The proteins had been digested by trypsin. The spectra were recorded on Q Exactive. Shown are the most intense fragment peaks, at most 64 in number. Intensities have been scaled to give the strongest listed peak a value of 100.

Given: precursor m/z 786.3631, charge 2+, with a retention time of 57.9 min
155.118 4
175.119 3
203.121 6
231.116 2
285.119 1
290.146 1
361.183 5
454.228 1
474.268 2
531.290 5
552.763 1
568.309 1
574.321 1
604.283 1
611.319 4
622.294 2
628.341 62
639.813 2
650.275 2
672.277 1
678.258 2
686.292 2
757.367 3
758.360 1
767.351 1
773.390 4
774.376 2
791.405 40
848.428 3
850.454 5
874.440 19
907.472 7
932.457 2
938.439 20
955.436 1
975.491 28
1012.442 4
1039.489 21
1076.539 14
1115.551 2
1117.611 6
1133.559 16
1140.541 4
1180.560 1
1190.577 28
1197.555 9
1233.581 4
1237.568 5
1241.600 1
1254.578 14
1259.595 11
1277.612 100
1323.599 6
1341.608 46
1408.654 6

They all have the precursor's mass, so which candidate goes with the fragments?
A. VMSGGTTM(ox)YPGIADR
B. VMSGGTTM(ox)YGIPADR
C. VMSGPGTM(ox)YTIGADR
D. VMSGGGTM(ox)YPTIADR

A
Matches (b and y ions) = 14 for A, 12 for B, 8 for C and 9 for D.

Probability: 99%
Fragment matches:
- y1, 175.119
- a2, 203.121
- b2, 231.116
- y2, 290.146
- y3, 361.183
- PGIAD internal, 454.228
- y4, 474.268
- y5, 531.290
- y6-NH3, 611.319
- y6, 628.341
- y7-H2O, 773.390
- y7-NH3, 774.376
- y7, 791.405
- y8-CH4SO, 874.440
- y8, 938.439
- y9-CH4SO, 975.491
- y9, 1039.489
- y10-CH4SO, 1076.539
- y11-CH4SO, 1133.559
- y10, 1140.541
- y12-CH4SO, 1190.577
- y11, 1197.555
- y12, 1254.578
- y13-CH4SO, 1277.612
- y13-H2O, 1323.599
- y13, 1341.608
- y14-CH4SO, 1408.654